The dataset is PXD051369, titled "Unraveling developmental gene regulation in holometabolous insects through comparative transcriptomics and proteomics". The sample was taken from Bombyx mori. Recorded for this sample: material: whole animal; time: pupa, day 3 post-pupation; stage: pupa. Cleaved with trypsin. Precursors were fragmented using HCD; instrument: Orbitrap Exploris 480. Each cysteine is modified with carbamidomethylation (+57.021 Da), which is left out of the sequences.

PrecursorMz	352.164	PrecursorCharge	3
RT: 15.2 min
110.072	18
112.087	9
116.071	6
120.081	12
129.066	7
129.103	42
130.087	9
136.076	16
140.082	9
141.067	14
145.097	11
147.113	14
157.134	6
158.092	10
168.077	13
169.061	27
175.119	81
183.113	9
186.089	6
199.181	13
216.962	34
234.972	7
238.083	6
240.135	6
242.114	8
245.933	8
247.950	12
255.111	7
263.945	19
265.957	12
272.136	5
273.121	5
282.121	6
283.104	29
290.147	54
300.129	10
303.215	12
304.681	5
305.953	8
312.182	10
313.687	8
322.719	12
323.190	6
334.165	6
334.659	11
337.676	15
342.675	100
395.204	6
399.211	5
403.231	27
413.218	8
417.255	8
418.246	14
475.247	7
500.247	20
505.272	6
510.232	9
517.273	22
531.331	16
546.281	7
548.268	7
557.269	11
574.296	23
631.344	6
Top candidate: QEEYSDRK, 90%
Chemical formula: C43H67N13O18; Theoretical neutral mass: 1053.4727 Da; Source protein: La protein homolog (A0A8R1WIK7); Protein's organism: Bombyx mori
Explained peaks:
112.087	imm(R-NH3)
129.103	y1-H2O
130.087	y1-NH3
136.076	imm(Y)
147.113	y1
303.215	y2
418.246	y3
505.272	y4